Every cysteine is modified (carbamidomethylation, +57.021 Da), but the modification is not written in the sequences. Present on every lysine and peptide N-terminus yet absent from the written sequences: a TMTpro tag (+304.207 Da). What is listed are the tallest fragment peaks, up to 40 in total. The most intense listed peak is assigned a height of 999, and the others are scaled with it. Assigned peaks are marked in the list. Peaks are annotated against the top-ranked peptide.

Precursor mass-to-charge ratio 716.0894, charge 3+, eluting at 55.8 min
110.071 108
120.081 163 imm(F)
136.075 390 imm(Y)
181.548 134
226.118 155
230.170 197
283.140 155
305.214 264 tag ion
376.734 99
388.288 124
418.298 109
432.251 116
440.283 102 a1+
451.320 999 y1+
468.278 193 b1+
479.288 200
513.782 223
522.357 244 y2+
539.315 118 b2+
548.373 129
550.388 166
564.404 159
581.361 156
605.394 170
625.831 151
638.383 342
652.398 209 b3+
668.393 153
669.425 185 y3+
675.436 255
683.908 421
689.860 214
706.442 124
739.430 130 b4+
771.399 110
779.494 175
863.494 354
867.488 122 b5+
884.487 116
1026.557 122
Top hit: YALSQQQLLQFAK - 99%
Monoisotopic mass: 2145.2443 Da
Error: +1.0 ppm
Matched intensity: 39%
Cleavages seen: 8 of 12
Protein: Sacsin (Sacs, Q9JLC8)
Protein positions: 3595-3607
Taxon: Mus musculus

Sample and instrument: The sample under study is from Mus musculus. Cryopulverized cerebellum lysed by sonication, DTT/CAA, SP3 cleanup and on-bead Trypsin/LysC digestion; TMTpro labeling and high pH reverse phase fractionation; EASY-nLC 1200, 50 cm EASY-Spray column, Orbitrap Eclipse with MS2, SPS-MS3 or RTS-MS3 acquisition. Sample conditions: material: cerebellum; tmt mix: wild type and Fmr1 knockout. Proteins were digested with trypsin. Instrument used: Orbitrap Eclipse. Fragmentation used: HCD.